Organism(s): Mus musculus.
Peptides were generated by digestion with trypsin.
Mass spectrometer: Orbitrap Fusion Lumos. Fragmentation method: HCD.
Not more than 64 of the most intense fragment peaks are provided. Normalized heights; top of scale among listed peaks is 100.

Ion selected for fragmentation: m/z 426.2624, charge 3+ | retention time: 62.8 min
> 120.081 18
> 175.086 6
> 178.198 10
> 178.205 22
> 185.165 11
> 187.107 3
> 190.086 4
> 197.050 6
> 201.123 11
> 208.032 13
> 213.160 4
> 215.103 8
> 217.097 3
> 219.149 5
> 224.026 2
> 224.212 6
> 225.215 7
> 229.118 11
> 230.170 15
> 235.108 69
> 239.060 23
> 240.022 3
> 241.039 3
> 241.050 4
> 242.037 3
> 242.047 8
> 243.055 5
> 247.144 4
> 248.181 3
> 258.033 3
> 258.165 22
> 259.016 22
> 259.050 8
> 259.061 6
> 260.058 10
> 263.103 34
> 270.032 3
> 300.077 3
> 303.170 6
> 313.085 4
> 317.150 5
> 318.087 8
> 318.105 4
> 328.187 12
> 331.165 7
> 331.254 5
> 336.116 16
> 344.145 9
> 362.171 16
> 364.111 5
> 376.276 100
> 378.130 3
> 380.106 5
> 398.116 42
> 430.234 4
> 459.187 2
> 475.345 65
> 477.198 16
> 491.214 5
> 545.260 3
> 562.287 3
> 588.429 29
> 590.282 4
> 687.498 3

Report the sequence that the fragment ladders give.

With m/z 426.2624 and charge 3+, the precursor has a neutral mass of 1275.765 Da.

y series from the C-terminal end, starting value H2O + H+ (19.018):
y1 376.276: +357.258 = K(+229.16)
y2 475.345: +99.069 = V
y3 588.429: +113.084 = L/I
y4 687.498: +99.069 = V
The gap from the last y ion to the whole peptide (MH+) is 589.27, which corresponds to a gap (residues unknown)

Starting from a proton (1.007), the b series reads from the N-terminus:
b2 263.103: +262.096 = a gap that could be D + F, or M + M
b3 362.171: +99.068 = V
b4 477.198: +115.027 = D
b5 590.282: +113.084 = L/I

The steps fix [262.096]VDLVLVK[TMT6plex], where a mass stands for residues that they leave open. I and L are not distinguished.

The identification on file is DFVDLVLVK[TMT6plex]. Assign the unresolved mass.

DF weighs 262.095, for the gap of 262.096.
Calculated mass 1275.764 Da; observed 1275.765 Da.

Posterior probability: 99%
Fragment matches: 376.276 -> y1, 475.345 -> y2, 588.429 -> y3, 687.498 -> y4, 263.103 -> b2, 362.171 -> b3, 477.198 -> b4, 590.282 -> b5, 459.187 -> b4-H2O, 235.108 -> a2, 562.287 -> a5, 185.165 -> internal LV-CO, 187.107 -> internal VD-CO, 201.123 -> internal DL-CO, 213.160 -> internal LV, 215.103 -> internal VD, 219.149 -> internal FV-CO, 229.118 -> internal DL, 247.144 -> internal FV, 328.187 -> internal VDL, 120.081 -> imm F, 230.170 -> cleaved tag